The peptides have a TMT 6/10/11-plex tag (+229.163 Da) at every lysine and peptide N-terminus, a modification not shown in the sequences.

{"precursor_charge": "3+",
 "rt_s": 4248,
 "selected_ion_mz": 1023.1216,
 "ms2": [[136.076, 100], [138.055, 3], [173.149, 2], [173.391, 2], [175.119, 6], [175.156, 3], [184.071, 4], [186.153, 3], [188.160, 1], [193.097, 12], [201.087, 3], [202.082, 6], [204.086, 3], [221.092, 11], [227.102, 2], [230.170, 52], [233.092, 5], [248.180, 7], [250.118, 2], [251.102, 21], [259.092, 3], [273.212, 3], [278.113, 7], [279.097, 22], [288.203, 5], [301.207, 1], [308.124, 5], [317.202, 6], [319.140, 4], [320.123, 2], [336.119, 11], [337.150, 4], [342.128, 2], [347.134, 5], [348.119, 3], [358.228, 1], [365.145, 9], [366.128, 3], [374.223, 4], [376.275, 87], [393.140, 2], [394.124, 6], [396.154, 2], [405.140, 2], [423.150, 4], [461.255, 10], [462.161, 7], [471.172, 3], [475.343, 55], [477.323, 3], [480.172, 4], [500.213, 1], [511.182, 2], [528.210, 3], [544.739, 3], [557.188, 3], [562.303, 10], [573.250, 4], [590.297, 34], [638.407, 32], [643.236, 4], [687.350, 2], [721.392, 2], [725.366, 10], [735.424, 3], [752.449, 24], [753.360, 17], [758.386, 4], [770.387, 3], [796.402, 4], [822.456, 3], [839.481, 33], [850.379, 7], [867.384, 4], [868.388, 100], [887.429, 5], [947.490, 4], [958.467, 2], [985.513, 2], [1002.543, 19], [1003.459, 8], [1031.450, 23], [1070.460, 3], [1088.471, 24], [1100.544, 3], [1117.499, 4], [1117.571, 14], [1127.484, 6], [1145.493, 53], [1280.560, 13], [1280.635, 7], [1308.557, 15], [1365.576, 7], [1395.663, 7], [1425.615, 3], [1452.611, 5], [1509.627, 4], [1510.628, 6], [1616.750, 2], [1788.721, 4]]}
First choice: SGSEYDYGGYGSGYDYDYSNYVK (99%)
Formula: C133[13C]8H189N27[15N]2O48
Intensity explained: 88%
Bonds covered: 22 of 22
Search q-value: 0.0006
Protein: Heterogeneous nuclear ribonucleoprotein 27C (Hrb27C, P48809)
Location: 368-390
Annotated peaks: y(1) = 376.275 | y(2) = 475.343 | y(3) = 638.407 | y(4) = 752.449 | y(5) = 839.481 | y(6) = 1002.543 | y(7) = 1117.571 | y(8) = 1280.635 | y(9) = 1395.663 | b(1) = 317.202 | b(2) = 374.223 | b(3) = 461.255 | b(4) = 590.297 | b(5) = 753.360 | b(6) = 868.388 | b(7) = 1031.450 | b(8) = 1088.471 | b(9) = 1145.493 | b(10) = 1308.557 | b(11) = 1365.576 | b(12) = 1452.611 | b(13) = 1509.627 | y(4)-NH3 = 735.424 | y(5)-NH3 = 822.456 | y(6)-NH3 = 985.513 | y(7)-NH3 = 1100.544 | b(6)-H2O = 850.379 | b(8)-H2O = 1070.460 | b(9)-H2O = 1127.484 | a(4) = 562.303 | a(5) = 725.366 | a(7) = 1003.459 | a(9) = 1117.499 | a(10) = 1280.560 | internal SN-H2O = 184.071 | internal YG-CO = 193.097 | internal SN = 202.082 | internal YG = 221.092 | internal YS-H2O = 233.092 | internal NY-CO = 250.118 | internal YS = 251.102 | internal NY = 278.113 | internal YD = 279.097 | internal YGS = 308.124 | internal DYG = 336.119 | internal YSN-H2O = 347.134 | internal DYS-H2O = 348.119 | internal YSN = 365.145 | internal DYS = 366.128 | internal DYGG = 393.140 | internal DYD = 394.124 | internal SGYD = 423.150 | internal DYSN = 480.172 | internal YSNY = 528.210 | internal YDYD = 557.188 | Imm-Y = 136.076 | cleaved tag = 230.170 | b(13) 13C = 1510.628

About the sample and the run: Sample source (organism): Drosophila melanogaster. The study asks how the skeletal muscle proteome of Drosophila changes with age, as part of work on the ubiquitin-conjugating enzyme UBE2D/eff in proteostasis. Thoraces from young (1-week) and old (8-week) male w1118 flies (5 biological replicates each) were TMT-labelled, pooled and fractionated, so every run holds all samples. Conditions of this sample: run type: fraction series; strain: w1118; material: thorax (skeletal muscle), male; mixed conditions: age 1 week and 8 weeks; fraction: 7. Proteolytic enzyme: trypsin. Fragmentation by HCD; spectra measured on Orbitrap Fusion.